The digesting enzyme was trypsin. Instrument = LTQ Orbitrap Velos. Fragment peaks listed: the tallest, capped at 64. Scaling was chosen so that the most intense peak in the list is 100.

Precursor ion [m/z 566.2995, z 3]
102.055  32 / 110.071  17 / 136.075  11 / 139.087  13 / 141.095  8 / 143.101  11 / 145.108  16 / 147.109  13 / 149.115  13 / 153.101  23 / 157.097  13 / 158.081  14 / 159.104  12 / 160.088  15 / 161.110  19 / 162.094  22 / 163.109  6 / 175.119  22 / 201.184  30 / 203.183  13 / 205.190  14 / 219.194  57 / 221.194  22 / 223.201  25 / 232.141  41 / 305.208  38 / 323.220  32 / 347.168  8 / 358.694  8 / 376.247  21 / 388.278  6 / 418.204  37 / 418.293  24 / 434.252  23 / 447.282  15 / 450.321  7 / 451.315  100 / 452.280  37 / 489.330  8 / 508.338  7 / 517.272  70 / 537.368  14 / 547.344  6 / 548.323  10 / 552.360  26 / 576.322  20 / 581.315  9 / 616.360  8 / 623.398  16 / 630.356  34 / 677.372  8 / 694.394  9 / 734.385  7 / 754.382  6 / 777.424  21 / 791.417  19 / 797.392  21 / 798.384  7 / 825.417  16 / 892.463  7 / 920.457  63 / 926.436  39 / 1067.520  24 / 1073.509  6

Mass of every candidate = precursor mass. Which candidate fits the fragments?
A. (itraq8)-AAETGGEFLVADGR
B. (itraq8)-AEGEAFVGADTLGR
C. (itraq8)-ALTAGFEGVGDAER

(itraq8)-AAETGGEFLVADGR, option A.

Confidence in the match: confident
Peak assignments: 517.272 = y(5) | 920.457 = b(7) | 232.141 = y(2) | 418.204 = y(4) | 630.356 = y(6) | 102.055 = imm E | 1067.520 = b(8) | 175.119 = y(1) | 376.247 = b(1) | 777.424 = y(7) | 576.322 = b(3) | 791.417 = b(6) | 447.282 = b(2) | 347.168 = y(3) | 677.372 = b(4) | 734.385 = b(5) | 892.463 = a(7)